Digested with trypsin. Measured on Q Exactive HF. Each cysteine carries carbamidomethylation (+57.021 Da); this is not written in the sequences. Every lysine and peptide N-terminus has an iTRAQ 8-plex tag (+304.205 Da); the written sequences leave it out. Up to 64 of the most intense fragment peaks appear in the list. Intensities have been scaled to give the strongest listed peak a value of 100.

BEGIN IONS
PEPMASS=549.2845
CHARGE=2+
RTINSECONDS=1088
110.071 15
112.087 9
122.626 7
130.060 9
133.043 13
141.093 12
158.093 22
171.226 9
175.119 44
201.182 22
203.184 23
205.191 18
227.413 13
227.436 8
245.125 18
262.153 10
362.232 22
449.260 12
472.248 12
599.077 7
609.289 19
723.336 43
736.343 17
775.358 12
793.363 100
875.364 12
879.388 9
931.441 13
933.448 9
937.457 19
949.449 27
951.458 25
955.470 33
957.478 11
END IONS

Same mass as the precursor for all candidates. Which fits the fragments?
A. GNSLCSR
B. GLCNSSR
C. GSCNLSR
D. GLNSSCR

Best fit: C
b and y ion matches: 4 for A, 4 for B, 7 for C and 3 for D.

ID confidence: 98%
Identified fragments: {"y1+": 175.119, "y2+": 262.153, "y6+": 736.343, "b1+": 362.232, "b2+": 449.260, "b3+": 609.289, "b4+": 723.336, "y1-NH3+": 158.093, "y2-NH3+": 245.125, "y4-NH3+": 472.248, "Imm-R-NH3": 112.087, "Imm-C(cam)": 133.043}